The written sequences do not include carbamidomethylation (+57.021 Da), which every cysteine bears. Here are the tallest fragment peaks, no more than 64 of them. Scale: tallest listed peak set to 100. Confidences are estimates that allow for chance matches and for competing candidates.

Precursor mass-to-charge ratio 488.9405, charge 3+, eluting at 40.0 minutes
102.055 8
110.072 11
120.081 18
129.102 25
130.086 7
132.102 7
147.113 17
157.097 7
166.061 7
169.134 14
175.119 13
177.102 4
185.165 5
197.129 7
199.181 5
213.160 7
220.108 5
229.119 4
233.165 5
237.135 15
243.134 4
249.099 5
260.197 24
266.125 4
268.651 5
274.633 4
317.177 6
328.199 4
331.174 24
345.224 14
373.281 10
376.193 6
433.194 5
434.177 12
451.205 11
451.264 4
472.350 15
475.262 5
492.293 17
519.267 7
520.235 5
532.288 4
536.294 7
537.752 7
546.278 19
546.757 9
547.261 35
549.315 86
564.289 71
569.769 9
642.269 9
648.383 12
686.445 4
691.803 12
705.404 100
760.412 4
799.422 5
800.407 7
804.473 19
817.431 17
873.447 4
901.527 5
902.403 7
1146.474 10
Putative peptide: QHANLPVGVGFGIR (very high)
Modifications: none
Molecular formula: C66H105N21O17
Theoretical neutral mass: 1463.7997 Da
Error: -0.0 ppm
Matched intensity: 70%
Cleavages seen: 10 of 13
Protein match: Tryptophan synthase alpha chain (trpA, Q0K8H7)
Residues: 202-215
Taxon: Cupriavidus necator
Interpreted peaks: y1 +R at 175.119 | y3 +GI at 345.224 | y4 +F at 492.293 | y5 +G at 549.315 | y6 +V at 648.383 | y7 +G at 705.404 | y8 +V at 804.473 | y9 +P at 901.527 | y9(2+) at 451.264 | b2 +QH at 266.125 | b4 +AN at 451.205 | b5 +L at 564.289 | b6(2+) +P at 331.174 | b7 +V at 760.412 | b8 +G at 817.431 | y3-17 at 328.199 | y4-17 at 475.262 | y5-17 at 532.288 | b2-17 at 249.099 | b4-18 at 433.194 | b4-17 at 434.177 | b5-18 at 546.278 | b5-17 at 547.261 | b8-18 at 799.422 | b8-17 at 800.407 | a5 at 536.294 | VG-28 internal at 129.102 | VG internal at 157.097 | PV-28 internal at 169.134 | PV internal at 197.129 | Imm-H at 110.072 | Imm-F at 120.081

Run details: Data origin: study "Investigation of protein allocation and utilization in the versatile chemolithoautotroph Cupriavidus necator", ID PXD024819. The analysed material came from Cupriavidus necator H16. Bead-beating lysis in urea/TEAB, DTT reduction, chloroacetamide alkylation, Lys-C and trypsin digestion, SPE cleanup; nanoLC C18 (50 cm) 90 min gradient on Q Exactive HF, data-dependent top-8 acquisition, label-free. Protein cleavage by trypsin. Mass spectrometer Q Exactive HF, fragmentation HCD.